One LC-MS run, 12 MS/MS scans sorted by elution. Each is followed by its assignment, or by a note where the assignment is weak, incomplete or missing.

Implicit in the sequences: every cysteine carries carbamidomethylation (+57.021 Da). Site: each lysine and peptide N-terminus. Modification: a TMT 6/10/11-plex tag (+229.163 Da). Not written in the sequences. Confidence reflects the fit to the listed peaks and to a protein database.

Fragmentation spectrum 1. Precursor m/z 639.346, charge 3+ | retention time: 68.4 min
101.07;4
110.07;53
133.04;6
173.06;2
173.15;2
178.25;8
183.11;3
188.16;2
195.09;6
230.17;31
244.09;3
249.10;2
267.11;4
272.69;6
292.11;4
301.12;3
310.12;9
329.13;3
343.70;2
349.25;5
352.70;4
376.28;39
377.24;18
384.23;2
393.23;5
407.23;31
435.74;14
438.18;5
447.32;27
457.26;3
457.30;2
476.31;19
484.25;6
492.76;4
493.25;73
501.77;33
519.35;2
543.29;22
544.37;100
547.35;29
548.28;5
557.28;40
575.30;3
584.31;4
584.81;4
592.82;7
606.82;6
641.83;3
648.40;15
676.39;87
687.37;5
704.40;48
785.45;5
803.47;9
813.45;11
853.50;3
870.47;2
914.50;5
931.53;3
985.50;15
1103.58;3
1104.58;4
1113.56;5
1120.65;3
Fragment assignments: 101.07 is imm(Q), 110.07 is imm(H), 133.04 is imm(C(cam)), 173.06 is GD internal, 195.09 is HG internal, 230.17 is whole tag, 244.09 is DQ internal, 249.10 is EH-H2O internal, 267.11 is EH internal, 272.69 is y3^2, 301.12 is GDQ internal, 310.12 is HGD internal, 329.13 is CPA internal, 349.25 is a1, 352.70 is y4^2, 376.28 is y1, 377.24 is b1, 407.23 is b5^2, 435.74 is b6^2, 438.18 is HGDQ internal, 447.32 is y2, 476.31 is b2, 484.25 is b7-H2O^2, 493.25 is b7^2, 519.35 is a3, 543.29 is y8-H2O^2, 544.37 is y3, 547.35 is b3, 548.28 is b8-H2O^2, 557.28 is b8^2, 606.82 is b9^2, 648.40 is a4, 676.39 is b4, 687.37 is y4-NH3, 704.40 is y4, 785.45 is a5, 803.47 is y5, 813.45 is b5, 870.47 is b6, 914.50 is y6-NH3, 931.53 is y6, 985.50 is b7, 1103.58 is y8, 1104.58 is y8 iso1, 1113.56 is b8
Proposed peptide: FVAEHGDQVCPAK (confident)
Mods: only the fixed ones
Calculated mass: 1915.0028 Da
Intensity explained: 89%
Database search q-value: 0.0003
Cleavage: one end was not made by the enzyme
Stretches of unproven order: none

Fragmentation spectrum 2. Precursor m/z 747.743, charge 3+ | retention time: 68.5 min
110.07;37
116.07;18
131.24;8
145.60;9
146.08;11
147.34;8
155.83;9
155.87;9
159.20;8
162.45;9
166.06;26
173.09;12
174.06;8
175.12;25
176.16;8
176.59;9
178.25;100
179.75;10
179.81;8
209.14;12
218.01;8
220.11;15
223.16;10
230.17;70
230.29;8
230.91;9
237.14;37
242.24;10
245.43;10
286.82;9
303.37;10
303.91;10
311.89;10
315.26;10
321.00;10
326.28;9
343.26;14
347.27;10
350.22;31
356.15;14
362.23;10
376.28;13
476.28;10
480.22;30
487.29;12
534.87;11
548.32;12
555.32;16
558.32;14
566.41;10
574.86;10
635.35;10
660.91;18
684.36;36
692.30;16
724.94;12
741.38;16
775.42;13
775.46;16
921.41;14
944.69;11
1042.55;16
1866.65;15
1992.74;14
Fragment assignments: 110.07 is imm(H), 175.12 is y1, 230.17 is whole tag, 315.26 is a1, 343.26 is b1, 480.22 is y3, 534.87 is b6^2, 660.91 is b8^2, 692.30 is y5, 724.94 is b9^2, 775.46 is b10^2, 921.41 is y7
Proposed peptide: LAKPTVHDQTPDW[Trp->Kynurenin]DR (probable)
Mods: oxidation to kynurenine on W13
Calculated mass: 2240.1955 Da
Intensity explained: 27%
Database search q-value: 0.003
Stretches of unproven order: A2-V6, H7-D8, P11-D12, W13-D14

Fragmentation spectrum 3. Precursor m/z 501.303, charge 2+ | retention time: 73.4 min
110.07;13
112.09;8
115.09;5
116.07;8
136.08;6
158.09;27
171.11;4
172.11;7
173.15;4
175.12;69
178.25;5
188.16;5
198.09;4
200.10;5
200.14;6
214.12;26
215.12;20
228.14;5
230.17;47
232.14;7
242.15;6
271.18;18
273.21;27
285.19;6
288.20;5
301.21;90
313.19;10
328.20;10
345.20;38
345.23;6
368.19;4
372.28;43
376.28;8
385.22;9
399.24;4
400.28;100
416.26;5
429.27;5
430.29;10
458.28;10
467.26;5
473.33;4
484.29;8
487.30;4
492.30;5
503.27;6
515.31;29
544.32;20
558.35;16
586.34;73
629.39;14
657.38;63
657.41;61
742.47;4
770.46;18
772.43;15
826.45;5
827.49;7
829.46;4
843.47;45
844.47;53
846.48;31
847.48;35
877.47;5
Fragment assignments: 112.09 is imm(R-NH3), 158.09 is y1-NH3, 175.12 is y1, 200.10 is GAA internal, 215.12 is y2-NH3, 230.17 is whole tag, 232.14 is y2, 242.15 is LGA internal, 313.19 is LGAA internal, 328.20 is y3-NH3, 345.20 is b1, 345.23 is y3, 399.24 is y4-NH3, 416.26 is y4, 430.29 is a2, 458.28 is b2, 487.30 is y5, 492.30 is parent-H2O^2, 515.31 is b3, 544.32 is y6, 558.35 is a4, 586.34 is b4, 629.39 is a5, 657.38 is b5, 657.41 is y7, 742.47 is a6, 770.46 is b6, 827.49 is b7
Proposed peptide: DLGAALGR (confident)
Mods: only the fixed ones
Calculated mass: 1000.5868 Da
Intensity explained: 49%
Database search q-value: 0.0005
Stretches of unproven order: none

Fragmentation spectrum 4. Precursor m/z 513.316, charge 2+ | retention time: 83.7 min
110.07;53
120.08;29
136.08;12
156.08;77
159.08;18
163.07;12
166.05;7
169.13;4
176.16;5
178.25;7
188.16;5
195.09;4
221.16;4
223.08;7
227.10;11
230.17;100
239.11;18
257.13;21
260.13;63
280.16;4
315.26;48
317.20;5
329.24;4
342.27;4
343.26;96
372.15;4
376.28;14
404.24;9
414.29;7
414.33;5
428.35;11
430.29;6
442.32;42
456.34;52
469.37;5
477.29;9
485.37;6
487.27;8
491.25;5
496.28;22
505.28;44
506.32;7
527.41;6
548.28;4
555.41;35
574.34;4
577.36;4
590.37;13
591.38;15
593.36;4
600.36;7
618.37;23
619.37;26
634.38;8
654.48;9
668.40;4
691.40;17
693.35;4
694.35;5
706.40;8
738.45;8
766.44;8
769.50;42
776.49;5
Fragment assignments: 110.07 is imm(H), 156.08 is y1, 230.17 is whole tag, 239.11 is y2-H2O, 257.13 is y2, 315.26 is a1, 343.26 is b1, 372.15 is y3, 414.33 is a2, 442.32 is b2, 527.41 is a3, 555.41 is b3, 654.48 is b4, 769.50 is b5
Proposed peptide: IVLVDTH (confident)
Mods: only the fixed ones
Calculated mass: 1024.6120 Da
Intensity explained: 49%
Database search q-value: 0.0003
Cleavage: one end was not made by the enzyme
Stretches of unproven order: none

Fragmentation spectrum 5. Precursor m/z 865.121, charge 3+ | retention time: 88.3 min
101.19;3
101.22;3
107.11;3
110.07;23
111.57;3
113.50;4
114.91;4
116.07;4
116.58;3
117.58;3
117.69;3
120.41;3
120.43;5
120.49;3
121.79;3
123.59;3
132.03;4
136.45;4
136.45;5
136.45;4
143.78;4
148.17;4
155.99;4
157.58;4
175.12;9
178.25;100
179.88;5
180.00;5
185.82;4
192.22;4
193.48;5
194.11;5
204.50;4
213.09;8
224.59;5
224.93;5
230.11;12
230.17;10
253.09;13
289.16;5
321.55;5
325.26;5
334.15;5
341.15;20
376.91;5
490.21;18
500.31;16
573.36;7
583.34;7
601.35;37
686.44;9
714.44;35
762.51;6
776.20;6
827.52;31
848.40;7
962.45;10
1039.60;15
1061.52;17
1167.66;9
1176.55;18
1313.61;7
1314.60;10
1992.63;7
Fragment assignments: 110.07 is imm(H), 175.12 is y1, 213.09 is PD internal, 230.17 is whole tag, 253.09 is HD internal, 289.16 is y2, 341.15 is PDQ internal, 490.21 is y3-NH3, 500.31 is b3, 573.36 is a4, 583.34 is b4-H2O, 601.35 is b4, 686.44 is a5, 714.44 is b5, 827.52 is b6, 848.40 is y6, 962.45 is y7, 1039.60 is b8, 1061.52 is y8, 1167.66 is b9, 1176.55 is y9, 1313.61 is y10, 1314.60 is y10 iso1
Proposed peptide: VGNTLLPDQIHDVNQVNW[Dioxidation]NR (probable)
Mods: dioxidation on W18
Calculated mass: 2592.3248 Da
Intensity explained: 55%
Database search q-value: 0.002
Stretches of unproven order: V1-N3, P7-D8, Q15-W18

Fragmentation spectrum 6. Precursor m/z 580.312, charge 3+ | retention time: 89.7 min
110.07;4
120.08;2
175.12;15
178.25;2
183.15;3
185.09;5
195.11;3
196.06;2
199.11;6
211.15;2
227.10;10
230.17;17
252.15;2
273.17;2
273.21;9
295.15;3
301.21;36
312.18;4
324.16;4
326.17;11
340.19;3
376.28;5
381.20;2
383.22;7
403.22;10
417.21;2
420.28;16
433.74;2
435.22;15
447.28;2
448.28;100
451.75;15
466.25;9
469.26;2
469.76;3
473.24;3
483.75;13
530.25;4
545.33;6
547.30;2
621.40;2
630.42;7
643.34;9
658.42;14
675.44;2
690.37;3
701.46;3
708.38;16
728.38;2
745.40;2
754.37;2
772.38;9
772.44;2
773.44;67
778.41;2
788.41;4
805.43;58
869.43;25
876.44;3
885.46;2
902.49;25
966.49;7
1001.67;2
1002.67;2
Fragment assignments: 110.07 is imm(H), 120.08 is imm(F), 175.12 is y1, 183.15 is PL-CO internal, 195.11 is PP internal, 199.11 is PE-CO internal, 211.15 is PL internal, 227.10 is PE internal, 230.17 is whole tag, 273.21 is a1, 295.15 is y2-NH3, 301.21 is b1, 312.18 is y2, 324.16 is PPE internal, 326.17 is PLD internal, 340.19 is PEL internal, 383.22 is y3, 403.22 is y7-CH4SO^2, 420.28 is a2, 435.22 is y7^2, 448.28 is b2, 451.75 is y8-CH4SO^2, 466.25 is y4-CH4SO, 473.24 is FPLD internal, 483.75 is y8^2, 530.25 is y4, 545.33 is b3, 630.42 is a4, 643.34 is y5, 658.42 is b4, 708.38 is y6-CH4SO, 754.37 is y6-H2O, 772.38 is y6, 773.44 is b5, 805.43 is y7-CH4SO, 869.43 is y7, 902.49 is y8-CH4SO, 966.49 is y8
Proposed peptide: AFPLDPPELM[Oxidation]AHR (confident)
Mods: oxidation on M10
Calculated mass: 1737.9075 Da
Intensity explained: 90%
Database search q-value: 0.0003
Cleavage: one end was not made by the enzyme
Stretches of unproven order: none

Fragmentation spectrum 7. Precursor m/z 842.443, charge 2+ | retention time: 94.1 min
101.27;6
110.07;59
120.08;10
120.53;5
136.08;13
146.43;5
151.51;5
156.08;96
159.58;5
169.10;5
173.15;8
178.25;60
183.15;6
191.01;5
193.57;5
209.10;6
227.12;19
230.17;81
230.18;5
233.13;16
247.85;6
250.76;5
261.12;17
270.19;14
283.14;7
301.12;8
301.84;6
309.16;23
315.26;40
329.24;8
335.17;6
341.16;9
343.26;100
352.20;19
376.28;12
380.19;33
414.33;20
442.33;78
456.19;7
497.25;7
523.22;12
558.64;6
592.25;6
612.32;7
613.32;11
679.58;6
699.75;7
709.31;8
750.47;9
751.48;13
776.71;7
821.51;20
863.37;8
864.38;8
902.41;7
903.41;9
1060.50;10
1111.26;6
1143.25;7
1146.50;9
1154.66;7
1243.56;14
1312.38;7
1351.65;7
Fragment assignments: 110.07 is imm(H), 120.08 is imm(F), 136.08 is imm(Y), 156.08 is y1, 169.10 is AP internal, 209.10 is y2-H2O, 227.12 is y2, 230.17 is whole tag, 233.13 is PY-CO internal, 261.12 is PY internal, 283.14 is PNA internal, 301.12 is DNA internal, 309.16 is PPN internal, 315.26 is a1, 341.16 is y3, 343.26 is b1, 380.19 is PPNA internal, 414.33 is a2, 442.33 is b2, 456.19 is y4, 523.22 is PYFD internal, 750.47 is b5, 821.51 is b6, 863.37 is y7, 864.38 is y7 iso1
Proposed peptide: LVPPNAPYFDNAH (confident)
Mods: only the fixed ones
Calculated mass: 1682.8619 Da
Intensity explained: 67%
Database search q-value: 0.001
Cleavage: one end was not made by the enzyme
Stretches of unproven order: P3-N5, P7-F9

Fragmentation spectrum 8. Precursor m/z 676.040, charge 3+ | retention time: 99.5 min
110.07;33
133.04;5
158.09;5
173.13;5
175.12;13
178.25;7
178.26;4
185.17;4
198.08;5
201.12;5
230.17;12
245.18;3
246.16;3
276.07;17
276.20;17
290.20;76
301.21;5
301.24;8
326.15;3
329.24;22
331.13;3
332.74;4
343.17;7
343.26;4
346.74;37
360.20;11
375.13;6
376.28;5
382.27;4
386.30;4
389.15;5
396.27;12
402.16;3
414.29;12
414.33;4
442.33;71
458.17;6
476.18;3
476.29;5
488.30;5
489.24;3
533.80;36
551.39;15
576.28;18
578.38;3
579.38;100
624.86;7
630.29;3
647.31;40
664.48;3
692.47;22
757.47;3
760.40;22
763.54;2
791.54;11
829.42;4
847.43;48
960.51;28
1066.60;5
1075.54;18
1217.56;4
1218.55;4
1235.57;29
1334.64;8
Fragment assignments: 110.07 is imm(H), 133.04 is imm(C(cam)), 158.09 is y1-NH3, 173.13 is LS-CO internal, 175.12 is y1, 201.12 is LS internal, 230.17 is whole tag, 246.16 is y2, 276.07 is CD internal, 290.20 is b3^2, 301.24 is a1, 329.24 is b1, 331.13 is SEN internal, 343.17 is y3-NH3, 346.74 is b4^2, 360.20 is y3, 375.13 is VCD internal, 389.15 is CDL internal, 396.27 is b5^2, 402.16 is ASEN internal, 414.33 is a2, 442.33 is b2, 476.18 is CDLS internal, 476.29 is b6^2, 489.24 is y4, 533.80 is b7^2, 551.39 is a3, 576.28 is y5, 579.38 is b3, 624.86 is b9-H2O^2, 630.29 is y6-NH3, 647.31 is y6, 664.48 is a4, 692.47 is b4, 760.40 is y7, 763.54 is a5, 791.54 is b5, 829.42 is y8-H2O, 847.43 is y8, 960.51 is y9, 1066.60 is b7, 1075.54 is y10, 1217.56 is y11-H2O, 1218.55 is y11-NH3, 1235.57 is y11, 1334.64 is y12
Proposed peptide: VLHLVCDLSIASENAR (confident)
Mods: only the fixed ones
Calculated mass: 2025.0880 Da
Intensity explained: 89%
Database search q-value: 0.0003
Cleavage: one end was not made by the enzyme
Stretches of unproven order: none

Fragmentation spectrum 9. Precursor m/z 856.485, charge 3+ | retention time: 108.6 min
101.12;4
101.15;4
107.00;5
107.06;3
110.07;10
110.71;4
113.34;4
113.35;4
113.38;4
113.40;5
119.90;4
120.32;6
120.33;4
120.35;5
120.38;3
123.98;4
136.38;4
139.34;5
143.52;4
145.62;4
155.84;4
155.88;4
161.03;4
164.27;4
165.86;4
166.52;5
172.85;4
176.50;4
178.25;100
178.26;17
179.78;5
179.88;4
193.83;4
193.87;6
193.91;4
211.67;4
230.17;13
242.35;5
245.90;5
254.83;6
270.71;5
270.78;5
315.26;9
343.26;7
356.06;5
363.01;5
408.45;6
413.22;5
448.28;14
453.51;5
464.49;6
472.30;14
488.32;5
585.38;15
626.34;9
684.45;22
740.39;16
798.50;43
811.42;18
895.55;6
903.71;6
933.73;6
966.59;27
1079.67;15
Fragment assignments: 110.07 is imm(H), 230.17 is whole tag, 315.26 is a1, 343.26 is b1, 472.30 is b2, 585.38 is b3, 626.34 is y3, 684.45 is b4, 740.39 is y4, 798.50 is b5, 811.42 is y5, 895.55 is b6, 966.59 is b7, 1079.67 is b8
Proposed peptide: LELVNPAIIVDVNHANSM[Dioxidation]K (probable)
Mods: dioxidation on M18
Calculated mass: 2566.4195 Da
Intensity explained: 39%
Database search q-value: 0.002
Stretches of unproven order: I9-H14, S17-K19

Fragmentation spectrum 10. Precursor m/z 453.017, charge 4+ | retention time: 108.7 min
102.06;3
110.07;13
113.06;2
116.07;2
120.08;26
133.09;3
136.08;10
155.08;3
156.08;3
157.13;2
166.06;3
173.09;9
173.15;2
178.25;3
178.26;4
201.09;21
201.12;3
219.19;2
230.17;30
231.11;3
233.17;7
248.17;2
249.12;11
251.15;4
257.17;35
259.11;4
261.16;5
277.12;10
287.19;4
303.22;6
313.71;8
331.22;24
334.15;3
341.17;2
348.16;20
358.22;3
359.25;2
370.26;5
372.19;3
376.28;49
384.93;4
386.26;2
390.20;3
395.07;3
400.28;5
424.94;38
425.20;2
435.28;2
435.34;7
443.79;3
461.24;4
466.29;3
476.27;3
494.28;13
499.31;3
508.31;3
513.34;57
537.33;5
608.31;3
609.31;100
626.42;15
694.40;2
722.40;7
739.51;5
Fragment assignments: 102.06 is imm(E), 110.07 is imm(H), 120.08 is imm(F), 136.08 is imm(Y), 173.09 is AE-CO internal, 201.09 is AE internal, 230.17 is whole tag, 233.17 is FL-CO internal, 249.12 is EF-CO internal, 251.15 is IH internal, 257.17 is y2^2, 259.11 is EF-H2O internal, 261.16 is FL internal, 277.12 is EF internal, 303.22 is a1, 313.71 is y3^2, 331.22 is b1, 348.16 is AEF internal, 359.25 is y1-NH3, 370.26 is y4^2, 372.19 is EFL-H2O internal, 376.28 is y1, 390.20 is EFL internal, 443.79 is y5^2, 461.24 is IAEF internal, 466.29 is a2, 476.27 is b2-H2O, 494.28 is b2, 499.31 is y6-H2O^2, 508.31 is y6^2, 513.34 is y2, 609.31 is b3, 626.42 is y3, 694.40 is a4, 722.40 is b4, 739.51 is y4
Proposed peptide: TYDIAEFLIHK picked at isotope +1 (confident)
Mods: only the fixed ones
Calculated mass: 1807.0286 Da
Intensity explained: 81%
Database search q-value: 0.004
Stretches of unproven order: none

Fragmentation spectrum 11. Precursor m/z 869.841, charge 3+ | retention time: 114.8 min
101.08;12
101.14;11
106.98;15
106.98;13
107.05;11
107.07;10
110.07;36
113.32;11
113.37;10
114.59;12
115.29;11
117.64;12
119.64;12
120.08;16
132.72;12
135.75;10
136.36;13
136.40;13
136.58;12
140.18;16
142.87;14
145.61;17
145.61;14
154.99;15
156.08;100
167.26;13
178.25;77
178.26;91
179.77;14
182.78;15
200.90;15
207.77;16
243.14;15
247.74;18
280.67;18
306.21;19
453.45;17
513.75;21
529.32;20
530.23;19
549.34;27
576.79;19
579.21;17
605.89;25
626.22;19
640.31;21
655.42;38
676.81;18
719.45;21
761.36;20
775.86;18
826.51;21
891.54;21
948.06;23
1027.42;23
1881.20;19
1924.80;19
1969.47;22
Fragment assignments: 110.07 is imm(H), 120.08 is imm(F), 156.08 is y1, 529.32 is b3, 549.34 is b6^2, 605.89 is b7^2, 655.42 is b8^2, 719.45 is b9^2, 826.51 is b11^2, 948.06 is b13^2
Proposed peptide: DAIKPNLVQTLENTPVFIH (likely)

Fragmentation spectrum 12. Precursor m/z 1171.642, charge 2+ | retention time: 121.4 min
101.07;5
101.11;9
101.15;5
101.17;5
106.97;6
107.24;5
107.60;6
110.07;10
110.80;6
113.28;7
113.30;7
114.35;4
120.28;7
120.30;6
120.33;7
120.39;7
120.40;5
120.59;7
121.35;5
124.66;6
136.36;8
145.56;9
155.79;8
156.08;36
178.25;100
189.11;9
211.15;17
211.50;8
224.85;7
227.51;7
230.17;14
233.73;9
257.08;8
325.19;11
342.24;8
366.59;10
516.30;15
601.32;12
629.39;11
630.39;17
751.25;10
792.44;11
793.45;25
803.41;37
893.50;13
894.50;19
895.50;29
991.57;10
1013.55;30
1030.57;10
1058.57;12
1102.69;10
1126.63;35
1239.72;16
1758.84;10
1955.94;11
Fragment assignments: 101.07 is imm(Q), 110.07 is imm(H), 156.08 is y1, 230.17 is whole tag, 325.19 is LNP internal, 601.32 is b3, 803.41 is b5, 1013.55 is b7, 1126.63 is b8, 1239.72 is b9
Proposed peptide: ENQTTPLLLM[Oxidation]SYLNPLIH (likely); alternatively ENQTTPLLLMSYLNP[Oxidation]LIH (unlikely)

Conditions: Sample source (organism): Desulfitobacterium hafniense DCB-2. The sample: strain: DCB-2; material: cells; extract: OFF-Gel peptide fraction; fraction: 05. Digested with trypsin. Precursors were fragmented using HCD; instrument: Orbitrap Fusion Lumos.